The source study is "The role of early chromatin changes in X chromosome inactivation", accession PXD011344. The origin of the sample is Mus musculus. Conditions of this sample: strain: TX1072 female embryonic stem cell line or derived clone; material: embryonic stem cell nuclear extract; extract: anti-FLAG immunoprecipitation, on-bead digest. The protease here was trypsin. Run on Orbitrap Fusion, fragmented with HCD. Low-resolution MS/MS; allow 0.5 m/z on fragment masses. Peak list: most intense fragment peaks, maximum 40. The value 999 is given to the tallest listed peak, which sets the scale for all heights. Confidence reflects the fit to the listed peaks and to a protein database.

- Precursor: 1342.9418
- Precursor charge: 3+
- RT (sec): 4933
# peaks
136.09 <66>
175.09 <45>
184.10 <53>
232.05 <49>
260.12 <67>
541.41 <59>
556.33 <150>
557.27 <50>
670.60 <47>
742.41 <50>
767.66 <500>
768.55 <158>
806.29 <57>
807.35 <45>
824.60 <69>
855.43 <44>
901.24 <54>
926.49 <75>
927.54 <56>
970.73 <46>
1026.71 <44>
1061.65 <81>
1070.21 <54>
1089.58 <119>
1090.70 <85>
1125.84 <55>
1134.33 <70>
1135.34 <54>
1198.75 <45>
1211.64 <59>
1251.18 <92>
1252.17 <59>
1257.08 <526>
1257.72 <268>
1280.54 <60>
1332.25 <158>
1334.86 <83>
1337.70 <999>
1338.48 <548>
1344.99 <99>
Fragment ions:
- 175.09: y1 +R
- 556.33: y4 +SMY
- 742.41: y6 +AD
- 855.43: y7 +L
- 926.49: y8 +A
- 1089.58: y9 +Y
- 670.60: y11^2 +HI
- 767.66: y13^2 +PP
- 824.60: y14^2 +N
- 970.73: y16^2 +YE
- 1070.21: y18^2 +AQ
- 1134.33: y20^2 +GA
- 260.12: b2 +QM
- 232.05: a2
- 1344.99: b23^2 or y23^2
- 136.09: imm Y
- 557.27: y4 13C
- 927.54: y8 13C
- 1090.70: y9 13C
Peptide matches:
1. QMPYFGEKEVEMYQGAAQYENPPHIYALADSMYR (90%)
Elemental formula: C181H260N44O55S3
Monoisotopic mass: 4025.8063 Da
Matched intensity: 33%
Organism: Mus musculus
Order not fixed by the main ion series: Q1-M2, P3-Q14, G15-A16, A17-Q18, Y19-E20, H24-I25, A29-D30, S31-Y33